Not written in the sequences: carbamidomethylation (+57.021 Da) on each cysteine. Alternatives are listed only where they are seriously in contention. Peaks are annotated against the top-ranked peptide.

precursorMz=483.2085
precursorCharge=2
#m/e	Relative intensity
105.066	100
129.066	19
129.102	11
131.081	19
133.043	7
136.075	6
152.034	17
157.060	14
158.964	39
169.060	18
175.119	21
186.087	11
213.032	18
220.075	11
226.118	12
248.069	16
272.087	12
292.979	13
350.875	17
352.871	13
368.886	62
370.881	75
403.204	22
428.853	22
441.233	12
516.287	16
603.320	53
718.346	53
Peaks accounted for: imm(C(cam)) = 133.043, y1 = 175.119, a2 = 220.075, b2 = 248.069, y3 = 403.204, y4 = 516.287, y5 = 603.320, y6 = 718.346
Proposed sequence: SCDSLNNR
Certainty: 0.99
Chemical formula: C35H60N14O16S
Matched intensity: 28%
Backbone bonds with an ion: 5 of 7
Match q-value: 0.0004
Observed mass: 964.402 Da
Order taken from the database: S1-C2

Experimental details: Origin (species): Rattus norvegicus. Recorded for this sample: method: nanoLC-MS/MS, data-dependent acquisition, label-free. Digestion protease: trypsin.